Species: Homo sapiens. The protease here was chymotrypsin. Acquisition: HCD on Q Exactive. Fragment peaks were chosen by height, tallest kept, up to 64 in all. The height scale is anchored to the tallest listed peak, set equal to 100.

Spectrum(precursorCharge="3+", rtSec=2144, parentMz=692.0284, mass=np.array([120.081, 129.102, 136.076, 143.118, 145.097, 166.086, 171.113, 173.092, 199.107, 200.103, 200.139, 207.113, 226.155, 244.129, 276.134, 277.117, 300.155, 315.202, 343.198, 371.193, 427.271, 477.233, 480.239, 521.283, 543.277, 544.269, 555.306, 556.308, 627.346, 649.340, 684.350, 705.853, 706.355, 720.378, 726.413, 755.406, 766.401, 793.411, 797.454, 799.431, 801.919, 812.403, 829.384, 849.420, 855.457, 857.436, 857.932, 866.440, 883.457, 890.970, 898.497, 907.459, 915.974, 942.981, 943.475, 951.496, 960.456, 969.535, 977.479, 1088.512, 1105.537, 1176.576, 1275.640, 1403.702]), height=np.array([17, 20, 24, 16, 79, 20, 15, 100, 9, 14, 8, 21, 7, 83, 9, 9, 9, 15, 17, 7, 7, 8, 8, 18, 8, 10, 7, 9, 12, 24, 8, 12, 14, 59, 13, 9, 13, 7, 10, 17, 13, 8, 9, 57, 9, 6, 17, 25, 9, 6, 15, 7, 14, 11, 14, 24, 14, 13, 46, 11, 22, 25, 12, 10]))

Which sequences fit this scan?
TAAVEAKQVAQQEAQRAQF
Match confidence: 99%
Lower-ranked matches: n/a

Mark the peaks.
immonium F 120.081
int. AV-CO 143.118
a2 145.097
y1 166.086
int. AV 171.113
b2 173.092
int. AQ 200.103
int. AK 200.139
b3 244.129
y2-H2O 276.134
y2-NH3 277.117
int. AVE 300.155
a4 315.202
b4 343.198
int. AAVE 371.193
y8-H2O^2+ 480.239
y4 521.283
b6 543.277
y9-H2O^2+ 544.269
y5 649.340
y6 720.378
y13^2+ 766.401
y14-NH3^2+ 793.411
b8 799.431
y14^2+ 801.919
y7 849.420
b16^2+ 855.457
y15-H2O^2+ 857.436
y15-NH3^2+ 857.932
y15^2+ 866.440
b17^2+ 890.970
b9 898.497
y16-NH3^2+ 907.459
y16^2+ 915.974
y17-NH3^2+ 942.981
y17-NH3^2+ M+1 943.475
y17^2+ 951.496
y8-NH3 960.456
b10 969.535
y8 977.479
y9-NH3 1088.512
y9 1105.537
y10 1176.576
y11 1275.640
y12 1403.702

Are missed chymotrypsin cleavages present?
Count: 0.

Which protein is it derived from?
Prohibitin-2 (PHB2, Q99623), residues 194 to 212.

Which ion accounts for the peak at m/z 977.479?
mz=977.479; ion=y8; description=the last 8 residues (QEAQRAQF), charge 1+

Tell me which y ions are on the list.
y1, y4, y5, y6, y7, y8, y9, y10, y11, y12, y13, y14, y15, y16 and y17.